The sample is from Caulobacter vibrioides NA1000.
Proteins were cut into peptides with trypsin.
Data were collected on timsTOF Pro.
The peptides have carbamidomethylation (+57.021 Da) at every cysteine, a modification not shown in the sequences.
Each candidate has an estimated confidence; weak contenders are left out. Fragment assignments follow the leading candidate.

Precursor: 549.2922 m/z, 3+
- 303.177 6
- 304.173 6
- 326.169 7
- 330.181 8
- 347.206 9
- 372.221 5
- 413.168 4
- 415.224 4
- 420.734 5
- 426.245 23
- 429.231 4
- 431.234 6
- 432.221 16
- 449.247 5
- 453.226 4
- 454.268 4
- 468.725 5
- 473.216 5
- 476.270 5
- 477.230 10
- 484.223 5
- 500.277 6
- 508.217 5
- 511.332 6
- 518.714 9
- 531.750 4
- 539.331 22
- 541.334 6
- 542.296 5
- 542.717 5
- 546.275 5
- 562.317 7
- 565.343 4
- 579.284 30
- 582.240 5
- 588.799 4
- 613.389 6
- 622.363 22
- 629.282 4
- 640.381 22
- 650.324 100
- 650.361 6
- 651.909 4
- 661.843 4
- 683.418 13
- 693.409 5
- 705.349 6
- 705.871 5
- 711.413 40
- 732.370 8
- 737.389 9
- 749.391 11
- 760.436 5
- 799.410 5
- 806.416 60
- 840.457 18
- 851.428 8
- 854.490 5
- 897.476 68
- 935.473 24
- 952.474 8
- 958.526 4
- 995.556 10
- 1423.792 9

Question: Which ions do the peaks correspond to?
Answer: y2 = 303.177, b7-H2O(2+) = 347.206, b8(2+) = 420.734, b4 = 426.245, y3 = 432.221, b9(2+) = 449.247, a5 = 511.332, b5 = 539.331, y4 = 579.284, b6-H2O = 622.363, b6 = 640.381, y5 = 650.324, a7 = 683.418, b7-H2O = 693.409, b7 = 711.413, y6-NH3 = 732.370, y6 = 749.391, y7 = 806.416, b8 = 840.457, b9 = 897.476, y8 = 935.473

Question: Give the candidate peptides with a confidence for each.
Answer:
- RPATLTAEGVAFEQR (secure, 99%)